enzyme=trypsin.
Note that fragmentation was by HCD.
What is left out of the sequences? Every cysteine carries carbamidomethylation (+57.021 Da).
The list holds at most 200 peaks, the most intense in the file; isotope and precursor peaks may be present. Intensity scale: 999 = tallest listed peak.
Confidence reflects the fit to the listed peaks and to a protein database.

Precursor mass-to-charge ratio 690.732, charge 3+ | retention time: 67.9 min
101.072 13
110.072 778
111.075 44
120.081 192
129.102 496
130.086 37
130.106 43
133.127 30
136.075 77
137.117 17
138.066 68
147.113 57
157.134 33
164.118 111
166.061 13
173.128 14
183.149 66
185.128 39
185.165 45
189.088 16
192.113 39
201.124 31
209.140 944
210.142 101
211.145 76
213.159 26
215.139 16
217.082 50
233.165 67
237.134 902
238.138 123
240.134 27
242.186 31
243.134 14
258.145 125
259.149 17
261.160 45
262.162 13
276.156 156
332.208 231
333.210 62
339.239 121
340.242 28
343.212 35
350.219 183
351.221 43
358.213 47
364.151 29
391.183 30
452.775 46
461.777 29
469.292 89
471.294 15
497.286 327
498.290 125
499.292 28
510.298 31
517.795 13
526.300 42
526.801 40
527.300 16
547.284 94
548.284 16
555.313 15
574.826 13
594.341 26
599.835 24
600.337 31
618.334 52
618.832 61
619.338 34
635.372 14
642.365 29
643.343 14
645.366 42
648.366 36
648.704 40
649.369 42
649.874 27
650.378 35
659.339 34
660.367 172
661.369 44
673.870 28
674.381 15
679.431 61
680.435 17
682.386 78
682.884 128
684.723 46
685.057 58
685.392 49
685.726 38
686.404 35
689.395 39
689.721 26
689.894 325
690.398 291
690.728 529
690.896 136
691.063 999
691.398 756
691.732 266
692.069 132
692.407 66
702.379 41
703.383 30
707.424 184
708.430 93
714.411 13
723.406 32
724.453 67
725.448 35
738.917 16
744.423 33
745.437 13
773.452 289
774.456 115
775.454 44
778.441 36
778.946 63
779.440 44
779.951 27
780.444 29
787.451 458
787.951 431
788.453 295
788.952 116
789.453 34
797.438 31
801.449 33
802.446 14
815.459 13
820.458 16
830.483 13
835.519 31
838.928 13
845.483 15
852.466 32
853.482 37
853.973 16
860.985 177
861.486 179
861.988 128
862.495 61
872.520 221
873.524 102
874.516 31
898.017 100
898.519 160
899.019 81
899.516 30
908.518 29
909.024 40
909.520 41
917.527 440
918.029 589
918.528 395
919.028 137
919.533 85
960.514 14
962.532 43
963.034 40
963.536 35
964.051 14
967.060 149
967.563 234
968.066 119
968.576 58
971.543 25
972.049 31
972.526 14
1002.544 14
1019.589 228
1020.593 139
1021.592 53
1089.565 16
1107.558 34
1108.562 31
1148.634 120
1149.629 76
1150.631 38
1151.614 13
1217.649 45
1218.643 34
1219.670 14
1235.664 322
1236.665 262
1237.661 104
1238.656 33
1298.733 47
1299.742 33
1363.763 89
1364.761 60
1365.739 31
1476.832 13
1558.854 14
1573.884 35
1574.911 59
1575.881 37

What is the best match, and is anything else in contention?
HVLFPLKSEFVILRDEK [99%]

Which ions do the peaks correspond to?
imm. H (110.072), imm. H M+1 (111.075), imm. F (120.081), y1-H2O (129.102), y1-NH3 (130.086), y1-H2O M+1 (130.106), y1 (147.113), PL-CO internal (183.149), VL-CO internal (185.165), SE-CO internal (189.088), a2 (209.140), a2 M+1 (210.142), PL internal (211.145), VL internal (213.159), SE internal (217.082), LF-CO internal (233.165), b2 (237.134), b2 M+1 (238.138), LK internal (242.186), y2-H2O (258.145), y2-H2O M+1 (259.149), LF internal (261.160), LF internal M+1 (262.162), y2 (276.156), b3-H2O (332.208), b3-H2O M+1 (333.210), PLK internal (339.239), PLK internal M+1 (340.242), b3 (350.219), b3 M+1 (351.221), LFP internal (358.213), SEF internal (364.151), y3 (391.183), b8-H2O^2 (452.775), b8^2 (461.777), a4 (469.292), LFPL internal (471.294), b4 (497.286), b4 M+1 (498.290), b4 M+2 (499.292), y8^2 (510.298), b9^2 (526.300), b9^2 M+1 (526.801), b9^2 M+2 (527.300), y4 (547.284), y4 M+1 (548.284), PLKSE internal (555.313), b5 (594.341), b10^2 (599.835), b10^2 M+1 (600.337), y10^2 (618.334), y10^2 M+1 (618.832), y10^2 M+2 (619.338), y5-NH3 (643.343), b11^2 (649.369), b11^2 M+1 (649.874), b11^2 M+2 (650.378), y5 (660.367), y5 M+1 (661.369), y11-NH3^2 (673.870), a6 (679.431), a6 M+1 (680.435), y11^2 (682.386), y11^2 M+1 (682.884), prec-H2O^3 (684.723), prec-H2O^3 M+1 (685.057), prec-H2O^3 M+2 (685.392), prec-H2O^3 M+3 (685.726), prec^3 (690.728), prec^3 M+1 (691.063), prec^3 M+2 (691.398), prec^3 M+3 (691.732), PLKSEF internal (702.379), PLKSEF internal M+1 (703.383), b6 (707.424), b6 M+1 (708.430), y6 (773.452), y6 M+1 (774.456), y6 M+2 (775.454), y13-H2O^2 (778.441), y13-H2O^2 M+1 (778.946), y13^2 (787.451), y13^2 M+1 (787.951), y13^2 M+2 (788.453), y13^2 M+3 (788.952), b7 (835.519), y14-NH3^2 (852.466), y14^2 (860.985), y14^2 M+1 (861.486), y14^2 M+2 (861.988), y14^2 M+3 (862.495), y7 (872.520), y7 M+1 (873.524), b15^2 (898.017), b15^2 M+1 (898.519), b15^2 M+2 (899.019), b15^2 M+3 (899.516), y15-H2O^2 (908.518), y15-H2O^2 M+1 (909.024), y15-H2O^2 M+2 (909.520), y15^2 (917.527), y15^2 M+1 (918.029), y15^2 M+2 (918.528), y15^2 M+3 (919.028), b16^2 (962.532), b16^2 M+1 (963.034), b16^2 M+2 (963.536), y16^2 (967.060), y16^2 M+1 (967.563), y16^2 M+2 (968.066), y8 (1019.589), y8 M+1 (1020.593), y8 M+2 (1021.592), y9 (1148.634), y9 M+1 (1149.629), y9 M+2 (1150.631), y10-H2O (1217.649), y10-H2O M+1 (1218.643), y10 (1235.664), y10 M+1 (1236.665), y10 M+2 (1237.661), y10 M+3 (1238.656), y11 (1363.763), y11 M+1 (1364.761), y12 (1476.832), y13 (1573.884)